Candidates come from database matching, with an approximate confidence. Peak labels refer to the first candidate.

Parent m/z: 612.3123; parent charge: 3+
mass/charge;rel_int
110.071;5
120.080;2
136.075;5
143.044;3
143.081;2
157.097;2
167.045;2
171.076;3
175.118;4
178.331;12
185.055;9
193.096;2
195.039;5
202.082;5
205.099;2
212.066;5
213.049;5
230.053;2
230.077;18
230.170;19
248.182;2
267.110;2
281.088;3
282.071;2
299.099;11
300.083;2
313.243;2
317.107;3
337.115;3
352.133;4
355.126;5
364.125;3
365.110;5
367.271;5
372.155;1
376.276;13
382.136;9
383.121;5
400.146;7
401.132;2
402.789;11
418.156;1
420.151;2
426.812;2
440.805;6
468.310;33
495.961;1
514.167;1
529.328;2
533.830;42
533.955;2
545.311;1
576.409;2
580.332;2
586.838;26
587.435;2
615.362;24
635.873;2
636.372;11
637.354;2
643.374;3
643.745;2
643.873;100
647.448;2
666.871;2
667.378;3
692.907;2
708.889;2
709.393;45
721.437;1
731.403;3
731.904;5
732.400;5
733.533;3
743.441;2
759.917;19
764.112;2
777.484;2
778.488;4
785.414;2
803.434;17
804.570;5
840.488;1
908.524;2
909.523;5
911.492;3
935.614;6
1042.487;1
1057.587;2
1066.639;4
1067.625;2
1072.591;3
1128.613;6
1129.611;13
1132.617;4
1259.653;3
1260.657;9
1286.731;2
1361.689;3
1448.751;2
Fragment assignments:
| m/z | ion |
|---|---|
| 643.873 | y7++ |
| 709.393 | y8++ |
| 533.830 | y5++ |
| 468.310 | y4++ |
| 615.362 | y6++ |
| 230.170 | tag ion |
| 759.917 | y9++ |
| 230.077 | b2 |
| 803.434 | y10++ |
| 376.276 | y1 |
| 402.789 | y3++ |
| 299.099 | b3-H2O |
| 400.146 | b4-H2O |
| 935.614 | y4 |
| 804.570 | y3 |
| 136.075 | imm(Y) |
| 213.049 | b2-NH3 |
| 212.066 | b2-H2O |
| 202.082 | a2 |
| 367.271 | y2++ |
| 352.133 | internal MGY |
| 733.533 | y2 |
| 317.107 | b3 |
| 401.132 | b4-NH3 |
| 300.083 | b3-NH3 |
| 1286.731 | y7 |
| 418.156 | b4 |
Call: DNSTMGYMMAK[TMT6plex]K[TMT6plex]
Confidence: almost certain
Alternative assignments: none
Modifications: a TMT 6/10/11-plex tag on K11 and a TMT 6/10/11-plex tag on K12 | Molecular formula: C72[13C]8H133N17[15N]2O23S3 | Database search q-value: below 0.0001 | Observed mass: 1833.915 Da | Stretches of unproven order: D1-N2

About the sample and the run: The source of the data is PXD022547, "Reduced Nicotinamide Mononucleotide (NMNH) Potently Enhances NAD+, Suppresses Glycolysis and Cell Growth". Sample source (organism): Homo sapiens. Conditions of this sample: material: cultured cells. The proteins had been digested by trypsin. Instrument = Orbitrap Fusion Lumos; fragmentation = HCD.